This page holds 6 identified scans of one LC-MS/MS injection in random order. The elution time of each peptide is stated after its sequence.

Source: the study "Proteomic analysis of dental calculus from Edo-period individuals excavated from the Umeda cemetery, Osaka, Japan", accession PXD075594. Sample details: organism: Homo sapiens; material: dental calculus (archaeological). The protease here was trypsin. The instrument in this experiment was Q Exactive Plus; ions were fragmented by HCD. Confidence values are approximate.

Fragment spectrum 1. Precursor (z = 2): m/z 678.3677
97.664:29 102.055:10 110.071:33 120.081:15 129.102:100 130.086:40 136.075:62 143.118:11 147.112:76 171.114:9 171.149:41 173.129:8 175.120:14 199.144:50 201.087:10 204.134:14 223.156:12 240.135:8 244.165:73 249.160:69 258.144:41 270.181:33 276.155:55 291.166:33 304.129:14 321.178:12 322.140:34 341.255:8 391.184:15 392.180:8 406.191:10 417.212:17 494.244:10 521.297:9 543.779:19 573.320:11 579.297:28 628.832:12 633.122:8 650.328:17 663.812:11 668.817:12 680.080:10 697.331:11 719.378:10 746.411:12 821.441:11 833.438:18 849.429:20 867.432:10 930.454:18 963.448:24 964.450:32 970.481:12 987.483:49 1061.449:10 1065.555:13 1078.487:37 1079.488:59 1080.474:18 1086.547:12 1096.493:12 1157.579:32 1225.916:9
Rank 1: VVAVGPGRVDDSGK (near certain, 99%)
Peak annotations:
97.664 29 n/a
102.055 10 n/a
110.071 33 n/a
120.081 15 n/a
129.102 100 y1-18
130.086 40 y1-17
136.075 62 n/a
143.118 11 n/a
147.112 76 y1
171.114 9 n/a
171.149 41 a2
173.129 8 n/a
175.120 14 n/a
199.144 50 b2
201.087 10 n/a
204.134 14 y2
223.156 12 n/a
240.135 8 n/a
244.165 73 n/a
249.160 69 n/a
258.144 41 n/a
270.181 33 b3
276.155 55 n/a
291.166 33 y3
304.129 14 n/a
321.178 12 n/a
322.140 34 n/a
341.255 8 n/a
391.184 15 n/a
392.180 8 n/a
406.191 10 y4
417.212 17 y8(2+)
494.244 10 y10(2+)
521.297 9 n/a
543.779 19 y11(2+)
573.320 11 n/a
579.297 28 y12(2+)
628.832 12 y13(2+)
633.122 8 n/a
650.328 17 n/a
663.812 11 n/a
668.817 12 n/a
680.080 10 n/a
697.331 11 n/a
719.378 10 n/a
746.411 12 n/a
821.441 11 n/a
833.438 18 n/a
849.429 20 n/a
867.432 10 n/a
930.454 18 y9
963.448 24 n/a
964.450 32 n/a
970.481 12 n/a
987.483 49 y10
1061.449 10 n/a
1065.555 13 b11
1078.487 37 n/a
1079.488 59 n/a
1080.474 18 n/a
1086.547 12 y11
1096.493 12 n/a
1157.579 32 y12
1225.916 9 n/a
Recorded at 33.4 min

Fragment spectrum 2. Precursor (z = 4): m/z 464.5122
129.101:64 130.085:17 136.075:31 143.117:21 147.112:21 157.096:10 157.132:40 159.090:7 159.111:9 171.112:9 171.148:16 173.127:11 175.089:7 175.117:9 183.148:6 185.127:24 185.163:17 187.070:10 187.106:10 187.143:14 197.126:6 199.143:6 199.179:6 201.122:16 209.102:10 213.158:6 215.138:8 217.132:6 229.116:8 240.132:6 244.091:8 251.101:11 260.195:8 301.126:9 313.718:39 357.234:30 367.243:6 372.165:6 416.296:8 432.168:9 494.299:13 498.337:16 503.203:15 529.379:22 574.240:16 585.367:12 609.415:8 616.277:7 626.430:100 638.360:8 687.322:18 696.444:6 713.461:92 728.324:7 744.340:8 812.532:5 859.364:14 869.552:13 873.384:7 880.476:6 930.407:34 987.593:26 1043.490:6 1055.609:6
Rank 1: IAMYHALGEGVSPLRLK (very likely, 95%)
Peak annotations:
129.101 64 y1-18
130.085 17 y1-17
136.075 31 immonium Y
143.117 21 internal LG-28
147.112 21 y1
157.096 10 internal GV
157.132 40 a2
159.090 7 n/a
159.111 9 internal VS-28
171.112 9 internal LG
171.148 16 n/a
173.127 11 n/a
175.089 7 n/a
175.117 9 n/a
183.148 6 n/a
185.127 24 b2
185.163 17 n/a
187.070 10 internal GE
187.106 10 internal VS
187.143 14 n/a
197.126 6 n/a
199.143 6 n/a
199.179 6 n/a
201.122 16 n/a
209.102 10 internal HA
213.158 6 n/a
215.138 8 n/a
217.132 6 n/a
229.116 8 n/a
240.132 6 n/a
244.091 8 internal GEG
251.101 11 n/a
260.195 8 y2
301.126 9 internal YH
313.718 39 y5(2+)
357.234 30 y6(2+)
367.243 6 internal PLR
372.165 6 internal YHA
416.296 8 y3
432.168 9 internal MYH
494.299 13 n/a
498.337 16 n/a
503.203 15 internal AMYH
529.379 22 y4
574.240 16 n/a
585.367 12 n/a
609.415 8 n/a
616.277 7 n/a
626.430 100 y5
638.360 8 n/a
687.322 18 b6
696.444 6 n/a
713.461 92 y6
728.324 7 n/a
744.340 8 n/a
812.532 5 y7
859.364 14 n/a
869.552 13 y8
873.384 7 n/a
880.476 6 n/a
930.407 34 n/a
987.593 26 n/a
1043.490 6 b10
1055.609 6 y10
Recorded at 89.2 min

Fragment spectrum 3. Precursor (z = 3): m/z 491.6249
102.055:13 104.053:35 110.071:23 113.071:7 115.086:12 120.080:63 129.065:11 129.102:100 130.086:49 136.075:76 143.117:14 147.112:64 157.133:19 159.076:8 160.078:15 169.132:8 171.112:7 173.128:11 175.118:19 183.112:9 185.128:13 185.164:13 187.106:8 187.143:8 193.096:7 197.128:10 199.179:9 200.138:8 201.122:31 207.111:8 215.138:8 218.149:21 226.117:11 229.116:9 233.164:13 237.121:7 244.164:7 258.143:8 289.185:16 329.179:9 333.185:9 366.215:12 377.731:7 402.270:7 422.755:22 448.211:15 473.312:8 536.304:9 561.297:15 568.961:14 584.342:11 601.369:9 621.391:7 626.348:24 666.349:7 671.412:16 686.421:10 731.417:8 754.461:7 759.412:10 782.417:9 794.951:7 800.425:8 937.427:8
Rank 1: MTKRELIQAIAAK (near certain, 99%)
Peak annotations:
102.055 13 immonium E
104.053 35 immonium M
110.071 23 n/a
113.071 7 n/a
115.086 12 n/a
120.080 63 n/a
129.065 11 n/a
129.102 100 y1-18
130.086 49 y1-17
136.075 76 n/a
143.117 14 n/a
147.112 64 y1
157.133 19 n/a
159.076 8 n/a
160.078 15 n/a
169.132 8 n/a
171.112 7 n/a
173.128 11 n/a
175.118 19 n/a
183.112 9 n/a
185.128 13 n/a
185.164 13 n/a
187.106 8 n/a
187.143 8 n/a
193.096 7 n/a
197.128 10 n/a
199.179 9 n/a
200.138 8 y2-18
201.122 31 y2-17
207.111 8 n/a
215.138 8 n/a
218.149 21 y2
226.117 11 n/a
229.116 9 n/a
233.164 13 n/a
237.121 7 n/a
244.164 7 n/a
258.143 8 n/a
289.185 16 y3
329.179 9 n/a
333.185 9 n/a
366.215 12 n/a
377.731 7 n/a
402.270 7 y4
422.755 22 n/a
448.211 15 n/a
473.312 8 y5
536.304 9 b9(2+)
561.297 15 n/a
568.961 14 n/a
584.342 11 y6-17
601.369 9 y6
621.391 7 n/a
626.348 24 n/a
666.349 7 n/a
671.412 16 y12(2+)
686.421 10 n/a
731.417 8 a6
754.461 7 n/a
759.412 10 b6
782.417 9 n/a
794.951 7 n/a
800.425 8 n/a
937.427 8 n/a
Recorded at 55.5 min

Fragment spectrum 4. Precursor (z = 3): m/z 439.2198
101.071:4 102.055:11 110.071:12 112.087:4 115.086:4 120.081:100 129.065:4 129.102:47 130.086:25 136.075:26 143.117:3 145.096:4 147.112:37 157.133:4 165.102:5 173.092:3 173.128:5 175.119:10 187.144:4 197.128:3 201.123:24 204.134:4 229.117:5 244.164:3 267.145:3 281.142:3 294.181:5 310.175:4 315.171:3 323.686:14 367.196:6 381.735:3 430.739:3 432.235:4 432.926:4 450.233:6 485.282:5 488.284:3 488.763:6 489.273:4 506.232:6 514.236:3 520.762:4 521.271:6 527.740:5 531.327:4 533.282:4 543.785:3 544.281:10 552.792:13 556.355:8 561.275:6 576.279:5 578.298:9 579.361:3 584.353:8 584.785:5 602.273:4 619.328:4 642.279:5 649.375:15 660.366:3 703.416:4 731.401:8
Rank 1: FQRELGAM[Oxidation]GYK (near certain, 99%)
Peak annotations:
101.071 4 immonium Q
102.055 11 immonium E
110.071 12 n/a
112.087 4 immonium R-17
115.086 4 n/a
120.081 100 immonium F
129.065 4 internal GA
129.102 47 y1-18
130.086 25 y1-17
136.075 26 immonium Y
143.117 3 n/a
145.096 4 n/a
147.112 37 y1
157.133 4 n/a
165.102 5 n/a
173.092 3 n/a
173.128 5 n/a
175.119 10 n/a
187.144 4 n/a
197.128 3 n/a
201.123 24 n/a
204.134 4 n/a
229.117 5 n/a
244.164 3 n/a
267.145 3 n/a
281.142 3 b4(2+)
294.181 5 n/a
310.175 4 y2
315.171 3 n/a
323.686 14 n/a
367.196 6 y3
381.735 3 n/a
430.739 3 n/a
432.235 4 b3
432.926 4 n/a
450.233 6 y4-64
485.282 5 n/a
488.284 3 n/a
488.763 6 y9-64(2+)
489.273 4 n/a
506.232 6 n/a
514.236 3 y4
520.762 4 y9(2+)
521.271 6 y5-64
527.740 5 n/a
531.327 4 n/a
533.282 4 a4
543.785 3 n/a
544.281 10 n/a
552.792 13 y10-64(2+)
556.355 8 n/a
561.275 6 b4
576.279 5 n/a
578.298 9 n/a
579.361 3 n/a
584.353 8 n/a
584.785 5 y10(2+)
602.273 4 n/a
619.328 4 n/a
642.279 5 y6
649.375 15 n/a
660.366 3 n/a
703.416 4 n/a
731.401 8 n/a
Recorded at 33.2 min

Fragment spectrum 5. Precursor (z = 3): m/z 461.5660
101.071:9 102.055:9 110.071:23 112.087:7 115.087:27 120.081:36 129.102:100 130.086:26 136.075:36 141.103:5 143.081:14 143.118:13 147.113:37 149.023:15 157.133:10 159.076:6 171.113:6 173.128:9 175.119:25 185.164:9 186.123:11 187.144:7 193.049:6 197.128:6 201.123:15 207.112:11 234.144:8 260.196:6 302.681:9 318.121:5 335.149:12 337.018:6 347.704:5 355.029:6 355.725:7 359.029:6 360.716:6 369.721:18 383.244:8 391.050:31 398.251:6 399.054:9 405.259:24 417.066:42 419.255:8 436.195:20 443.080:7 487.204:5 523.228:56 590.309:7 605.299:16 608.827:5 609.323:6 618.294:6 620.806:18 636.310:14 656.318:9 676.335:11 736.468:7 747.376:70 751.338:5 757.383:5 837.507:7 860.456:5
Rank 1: AAVRAYDLSTC[Carbamidomethyl]R (near certain, 99%)
Peak annotations:
101.071 9 n/a
102.055 9 n/a
110.071 23 n/a
112.087 7 immonium R-17
115.087 27 a2
120.081 36 n/a
129.102 100 n/a
130.086 26 n/a
136.075 36 immonium Y
141.103 5 n/a
143.081 14 b2
143.118 13 n/a
147.113 37 n/a
149.023 15 n/a
157.133 10 n/a
159.076 6 n/a
171.113 6 n/a
173.128 9 n/a
175.119 25 y1
185.164 9 n/a
186.123 11 n/a
187.144 7 n/a
193.049 6 n/a
197.128 6 n/a
201.123 15 n/a
207.112 11 n/a
234.144 8 n/a
260.196 6 n/a
302.681 9 n/a
318.121 5 y2-17
335.149 12 y2
337.018 6 n/a
347.704 5 n/a
355.029 6 n/a
355.725 7 n/a
359.029 6 n/a
360.716 6 n/a
369.721 18 n/a
383.244 8 n/a
391.050 31 n/a
398.251 6 b4
399.054 9 n/a
405.259 24 n/a
417.066 42 n/a
419.255 8 n/a
436.195 20 y3
443.080 7 n/a
487.204 5 n/a
523.228 56 y4
590.309 7 n/a
605.299 16 n/a
608.827 5 n/a
609.323 6 n/a
618.294 6 n/a
620.806 18 y10(2+)
636.310 14 y5
656.318 9 n/a
676.335 11 n/a
736.468 7 n/a
747.376 70 b7
751.338 5 y6
757.383 5 n/a
837.507 7 n/a
860.456 5 b8
Recorded at 39.3 min

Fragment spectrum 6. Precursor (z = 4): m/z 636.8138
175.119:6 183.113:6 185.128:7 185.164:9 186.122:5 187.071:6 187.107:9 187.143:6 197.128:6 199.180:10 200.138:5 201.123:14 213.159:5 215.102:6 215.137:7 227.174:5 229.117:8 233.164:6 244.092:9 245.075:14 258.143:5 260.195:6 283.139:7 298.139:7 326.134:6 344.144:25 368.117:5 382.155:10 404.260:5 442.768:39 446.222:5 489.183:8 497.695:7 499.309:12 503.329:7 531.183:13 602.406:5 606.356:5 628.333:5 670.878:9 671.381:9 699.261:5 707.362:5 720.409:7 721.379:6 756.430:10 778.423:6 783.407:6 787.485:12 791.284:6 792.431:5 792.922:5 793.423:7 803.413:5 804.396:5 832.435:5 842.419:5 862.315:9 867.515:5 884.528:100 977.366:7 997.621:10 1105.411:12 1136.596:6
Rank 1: YDHDPYADQVEDVLPGQVVRTK (near certain, 99%)
Peak annotations:
175.119 6 n/a
183.113 6 n/a
185.128 7 n/a
185.164 9 internal VL-28
186.122 5 n/a
187.071 6 internal AD
187.107 9 internal DV-28
187.143 6 n/a
197.128 6 n/a
199.180 10 n/a
200.138 5 n/a
201.123 14 internal VE-28
213.159 5 internal VL
215.102 6 internal DV
215.137 7 n/a
227.174 5 n/a
229.117 8 internal VE
233.164 6 n/a
244.092 9 internal DQ
245.075 14 internal ED
258.143 5 n/a
260.195 6 n/a
283.139 7 internal PGQ
298.139 7 n/a
326.134 6 internal VED-18
344.144 25 internal VED
368.117 5 internal DHD
382.155 10 n/a
404.260 5 y3
442.768 39 y8(2+)
446.222 5 n/a
489.183 8 b8(2+)
497.695 7 n/a
499.309 12 y9(2+)
503.329 7 y4
531.183 13 b4
602.406 5 y5
606.356 5 y11(2+)
628.333 5 n/a
670.878 9 y12(2+)
671.381 9 y12(2+)+i
699.261 5 n/a
707.362 5 n/a
720.409 7 y13(2+)
721.379 6 n/a
756.430 10 n/a
778.423 6 n/a
783.407 6 n/a
787.485 12 y7
791.284 6 b6
792.431 5 n/a
792.922 5 n/a
793.423 7 n/a
803.413 5 n/a
804.396 5 n/a
832.435 5 n/a
842.419 5 n/a
862.315 9 n/a
867.515 5 y8-17
884.528 100 y8
977.366 7 b8
997.621 10 y9
1105.411 12 b9
1136.596 6 n/a
Recorded at 88.7 min